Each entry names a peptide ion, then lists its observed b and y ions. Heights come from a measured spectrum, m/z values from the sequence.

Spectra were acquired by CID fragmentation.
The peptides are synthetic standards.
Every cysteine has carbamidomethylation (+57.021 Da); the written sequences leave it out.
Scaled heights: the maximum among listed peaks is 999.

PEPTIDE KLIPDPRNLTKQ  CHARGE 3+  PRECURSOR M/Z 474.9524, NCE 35
355.270 [10] b3
428.754 [999] y7(2+)
567.350 [360] b5
638.890 [10] b11(2+)
647.878 [10] y11(2+)

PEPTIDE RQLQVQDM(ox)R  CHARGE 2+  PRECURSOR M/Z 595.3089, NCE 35
322.154 [395] y2
565.240 [70] y4
868.464 [999] b7
1033.510 [23] y8

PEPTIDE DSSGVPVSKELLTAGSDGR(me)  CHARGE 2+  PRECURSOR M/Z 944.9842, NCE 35
347.120 [20] b4
429.222 [10] b9(2+)
446.188 [70] b5
448.215 [10] y4
505.237 [160] y5
543.241 [20] b6
576.274 [130] y6
580.817 [20] y11(2+)
624.333 [70] y12(2+)
642.309 [40] b7
673.867 [150] y13(2+)
677.321 [330] y7
722.394 [959] y14(2+)
729.341 [20] b8
771.928 [50] y15(2+)
790.405 [220] y8
800.439 [70] y16(2+)
822.410 [10] b17(2+)
843.955 [90] y17(2+)
850.921 [20] b18(2+)
857.436 [20] b9
887.471 [659] y18(2+)
903.489 [230] y9
986.479 [50] b10
1032.532 [320] y10
1099.563 [60] b11
1160.627 [120] y11
1212.647 [80] b12
1247.659 [320] y12
1313.695 [40] b13
1346.727 [40] y13
1384.732 [60] b14
1441.753 [20] b15
1443.780 [999] y14
1528.785 [20] b16
1643.812 [170] b17
1700.834 [10] b18

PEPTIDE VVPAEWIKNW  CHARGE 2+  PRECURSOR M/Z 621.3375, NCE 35
199.144 [20] b2
205.097 [10] y1
319.140 [30] y2
447.235 [40] y3
496.277 [10] b5
519.293 [10] b9(2+)
522.269 [999] y8(2+)
560.319 [20] y4
682.356 [10] b6
746.398 [20] y5
795.440 [50] b7
923.535 [30] b8
1037.578 [30] b9
1043.531 [110] y8

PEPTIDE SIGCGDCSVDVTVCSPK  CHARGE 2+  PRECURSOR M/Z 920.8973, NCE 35
331.198 [60] y3
418.175 [20] b4
491.228 [190] y4
590.297 [180] y5
626.289 [10] y11(2+)
691.344 [569] y6
712.313 [20] y13(2+)
750.255 [40] b7
790.413 [170] y7
792.329 [160] y14(2+)
820.839 [999] y15(2+)
837.287 [50] b8
877.381 [40] y16(2+)
905.440 [470] y8
936.355 [30] b9
1004.508 [160] y9
1051.382 [90] b10
1091.540 [230] y10
1150.450 [130] b11
1251.571 [240] y11
1350.566 [40] b13
1366.598 [90] y12
1423.619 [210] y13
1510.597 [30] b14
1597.629 [30] b15
1640.671 [40] y15

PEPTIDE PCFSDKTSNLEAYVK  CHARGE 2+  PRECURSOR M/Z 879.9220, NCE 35
258.091 [366] b2
405.159 [268] b3
409.245 [195] y3
462.245 [49] y8(2+)
480.282 [487] y4
492.191 [171] b4
512.769 [24] y9(2+)
519.221 [24] b9(2+)
575.763 [73] b10(2+)
576.817 [73] y10(2+)
607.218 [853] b5
609.324 [268] y5
634.330 [73] y11(2+)
640.285 [97] b11(2+)
675.803 [390] b12(2+)
677.846 [195] y12(2+)
722.408 [195] y6
735.313 [512] b6
751.380 [439] y13(2+)
757.335 [317] b13(2+)
806.869 [195] b14(2+)
831.396 [414] y14(2+)
836.451 [585] y7
923.483 [585] y8
1024.531 [950] y9
1037.436 [146] b9
1150.520 [219] b10
1152.626 [999] y10
1267.653 [244] y11
1279.562 [317] b11
1350.599 [268] b12
1354.685 [341] y12
1501.753 [390] y13
1513.663 [244] b13
1612.731 [146] b14

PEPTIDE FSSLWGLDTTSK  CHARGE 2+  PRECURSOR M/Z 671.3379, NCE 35
234.145 [30] y2
235.108 [110] b2
322.140 [90] b3
335.193 [40] y3
435.224 [60] b4
436.240 [110] y4
454.230 [40] y8(2+)
510.772 [10] y9(2+)
551.267 [260] y5
554.288 [50] y10(2+)
597.804 [10] y11(2+)
621.303 [240] b5
664.351 [100] y6
678.325 [10] b6
721.373 [999] y7
791.409 [60] b7
906.436 [40] b8
907.452 [729] y8
1007.483 [30] b9
1020.536 [100] y9
1107.568 [270] y10
1108.531 [220] b10

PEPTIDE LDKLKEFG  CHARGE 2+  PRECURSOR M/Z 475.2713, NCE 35
223.108 [228] y2
229.118 [157] b2
240.626 [29] y4(2+)
299.700 [14] b5(2+)
357.213 [114] b3
361.216 [999] y6(2+)
364.221 [43] b6(2+)
418.729 [457] y7(2+)
437.755 [685] b7(2+)
470.297 [243] b4
480.245 [86] y4
593.329 [557] y5
598.392 [171] b5
721.424 [428] y6
727.435 [185] b6
836.451 [157] y7

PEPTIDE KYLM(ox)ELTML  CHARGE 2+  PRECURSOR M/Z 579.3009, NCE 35
263.142 [280] y2
276.646 [10] b4(2+)
364.190 [170] y3
397.709 [10] b6(2+)
405.250 [60] b3
448.233 [350] b7(2+)
477.274 [60] y4
513.754 [999] b8(2+)
552.285 [190] b4
606.317 [50] y5
681.328 [70] b5
753.352 [80] y6
794.412 [370] b6
866.436 [20] y7
895.459 [849] b7
1026.500 [549] b8